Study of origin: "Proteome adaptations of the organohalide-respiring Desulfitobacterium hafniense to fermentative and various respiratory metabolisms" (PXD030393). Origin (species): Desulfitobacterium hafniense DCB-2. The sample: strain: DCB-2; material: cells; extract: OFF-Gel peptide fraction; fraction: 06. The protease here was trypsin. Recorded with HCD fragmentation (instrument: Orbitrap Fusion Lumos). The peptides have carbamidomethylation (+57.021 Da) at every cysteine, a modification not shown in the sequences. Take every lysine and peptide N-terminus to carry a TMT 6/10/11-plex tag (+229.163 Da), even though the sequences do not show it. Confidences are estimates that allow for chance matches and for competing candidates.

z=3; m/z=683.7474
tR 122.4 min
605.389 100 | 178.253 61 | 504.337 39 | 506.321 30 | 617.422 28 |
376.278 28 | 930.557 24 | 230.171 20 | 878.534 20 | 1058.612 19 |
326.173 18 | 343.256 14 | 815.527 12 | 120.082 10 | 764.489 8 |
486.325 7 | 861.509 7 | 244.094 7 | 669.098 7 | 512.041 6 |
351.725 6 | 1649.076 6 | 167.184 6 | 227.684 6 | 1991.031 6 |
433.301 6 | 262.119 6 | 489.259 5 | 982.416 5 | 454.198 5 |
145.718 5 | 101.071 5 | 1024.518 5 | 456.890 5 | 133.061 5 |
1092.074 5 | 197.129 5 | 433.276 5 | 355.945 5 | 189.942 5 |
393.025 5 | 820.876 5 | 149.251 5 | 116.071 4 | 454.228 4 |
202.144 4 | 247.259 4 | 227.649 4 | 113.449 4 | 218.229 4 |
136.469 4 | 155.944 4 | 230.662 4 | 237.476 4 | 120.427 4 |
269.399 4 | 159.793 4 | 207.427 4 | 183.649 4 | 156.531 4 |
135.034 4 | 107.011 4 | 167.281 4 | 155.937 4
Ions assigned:
- imm. Q, 101.071
- imm. F, 120.082
- internal VP, 197.129
- intact tag, 230.171
- internal DQ, 244.094
- internal NF, 262.119
- internal PLD, 326.173
- b1+, 343.256
- y1+, 376.278
- internal PLDQ, 454.228
- y2-H2O+, 486.325
- y2+, 504.337
- b2+, 506.321
- b3+, 605.389
- y3+, 617.422
- y4+, 764.489
- b5+, 815.527
- y5-NH3+, 861.509
- y5+, 878.534
- b6+, 930.557
- b7+, 1058.612
Sequence: LYVPLDQLNFLQK
Reliability: 0.99
PTMs: only the fixed ones
Elemental formula: C92[13C]8H159N19[15N]2O24
Backbone bonds with an ion: 11 of 12
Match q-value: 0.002